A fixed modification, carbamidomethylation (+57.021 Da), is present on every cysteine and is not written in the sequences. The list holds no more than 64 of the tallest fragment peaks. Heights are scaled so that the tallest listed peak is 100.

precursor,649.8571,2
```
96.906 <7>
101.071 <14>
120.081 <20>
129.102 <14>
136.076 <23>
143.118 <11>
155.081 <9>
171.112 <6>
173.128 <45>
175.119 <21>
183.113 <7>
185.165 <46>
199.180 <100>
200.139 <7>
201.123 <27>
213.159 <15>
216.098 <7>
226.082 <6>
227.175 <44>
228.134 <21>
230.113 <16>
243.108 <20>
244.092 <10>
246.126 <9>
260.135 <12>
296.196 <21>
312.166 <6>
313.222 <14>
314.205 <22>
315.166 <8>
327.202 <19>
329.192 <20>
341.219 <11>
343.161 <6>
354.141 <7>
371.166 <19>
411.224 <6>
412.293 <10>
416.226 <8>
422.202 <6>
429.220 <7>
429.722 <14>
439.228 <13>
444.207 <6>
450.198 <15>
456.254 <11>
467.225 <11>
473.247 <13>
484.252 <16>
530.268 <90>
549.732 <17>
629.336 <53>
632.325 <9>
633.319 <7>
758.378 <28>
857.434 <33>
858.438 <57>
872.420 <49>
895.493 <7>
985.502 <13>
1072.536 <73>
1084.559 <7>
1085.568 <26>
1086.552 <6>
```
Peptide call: LISLNEVGGSPGR (prob. 0.99)
Mods: none; Error: +0.5 ppm; Share of listed intensity explained: 58%; Backbone bonds with an ion: 10 of 12; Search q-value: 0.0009
Assignments:
```
96.906 <7> [n/a]
101.071 <14> [n/a]
120.081 <20> [n/a]
129.102 <14> [n/a]
136.076 <23> [n/a]
143.118 <11> [n/a]
155.081 <9> [internal-PG]
171.112 <6> [n/a]
173.128 <45> [internal-IS-CO]
175.119 <21> [y1]
183.113 <7> [internal-IS-H2O]
185.165 <46> [n/a]
199.180 <100> [a2]
200.139 <7> [internal-LN-CO]
201.123 <27> [internal-IS]
213.159 <15> [n/a]
216.098 <7> [internal-NE-CO]
226.082 <6> [internal-NE-H2O]
227.175 <44> [b2]
228.134 <21> [internal-LN]
230.113 <16> [n/a]
243.108 <20> [n/a]
244.092 <10> [internal-NE]
246.126 <9> [n/a]
260.135 <12> [n/a]
296.196 <21> [b3-H2O]
312.166 <6> [y3-NH3]
313.222 <14> [n/a]
314.205 <22> [b3]
315.166 <8> [internal-SLN]
327.202 <19> [n/a]
329.192 <20> [y3]
341.219 <11> [n/a]
343.161 <6> [internal-NEV]
354.141 <7> [n/a]
371.166 <19> [n/a]
411.224 <6> [n/a]
412.293 <10> [n/a]
416.226 <8> [y4]
422.202 <6> [n/a]
429.220 <7> [n/a]
429.722 <14> [n/a]
439.228 <13> [n/a]
444.207 <6> [internal-SLNE]
450.198 <15> [n/a]
456.254 <11> [n/a]
467.225 <11> [n/a]
473.247 <13> [y5]
484.252 <16> [y10-H2O^2+]
530.268 <90> [y6]
549.732 <17> [n/a]
629.336 <53> [y7]
632.325 <9> [n/a]
633.319 <7> [n/a]
758.378 <28> [y8]
857.434 <33> [n/a]
858.438 <57> [n/a]
872.420 <49> [y9]
895.493 <7> [n/a]
985.502 <13> [y10]
1072.536 <73> [y11]
1084.559 <7> [n/a]
1085.568 <26> [n/a]
1086.552 <6> [n/a]
```

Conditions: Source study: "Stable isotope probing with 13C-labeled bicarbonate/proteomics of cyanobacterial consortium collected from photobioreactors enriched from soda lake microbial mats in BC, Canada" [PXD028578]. Derived from Phormidium sp. OSCR. Sample conditions: material: cell pellet; treatment: 13C-bicarbonate (2% 13C); setting: stirred photobioreactor, 16:8 h light:dark. For digestion, trypsin was used. Fragmentation: HCD; instrument: Q Exactive.